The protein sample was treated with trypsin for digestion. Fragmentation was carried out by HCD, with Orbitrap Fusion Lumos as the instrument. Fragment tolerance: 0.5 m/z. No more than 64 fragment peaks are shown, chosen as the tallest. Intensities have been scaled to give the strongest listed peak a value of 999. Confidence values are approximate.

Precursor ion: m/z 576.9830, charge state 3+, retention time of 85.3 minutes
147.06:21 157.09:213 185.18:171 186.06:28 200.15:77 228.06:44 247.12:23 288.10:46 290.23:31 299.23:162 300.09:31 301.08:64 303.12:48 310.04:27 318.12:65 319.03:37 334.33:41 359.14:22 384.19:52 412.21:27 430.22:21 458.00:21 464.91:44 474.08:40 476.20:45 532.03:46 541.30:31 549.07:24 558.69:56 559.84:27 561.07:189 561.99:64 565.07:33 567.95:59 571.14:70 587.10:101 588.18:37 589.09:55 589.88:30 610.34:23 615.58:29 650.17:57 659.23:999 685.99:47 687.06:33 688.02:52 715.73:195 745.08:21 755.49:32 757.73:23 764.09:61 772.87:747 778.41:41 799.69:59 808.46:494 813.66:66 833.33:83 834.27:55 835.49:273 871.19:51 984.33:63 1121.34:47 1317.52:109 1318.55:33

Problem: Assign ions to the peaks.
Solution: y11++ 659.23, y13++ 772.87, y14++ 808.46, a2 157.09, y12++ 715.73, y9++ 561.07, b2 185.18, b3 299.23, y11 1317.52, y8 984.33, y11 iso1 1318.55, b4 412.21, y2 310.04, y1 147.06

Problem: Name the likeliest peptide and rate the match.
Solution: LANIPVHLDTMTLYK [0.99]

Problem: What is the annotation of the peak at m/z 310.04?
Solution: m/z 310.04 is assigned as y2, that is, the last 2 residues (YK), charge 1+.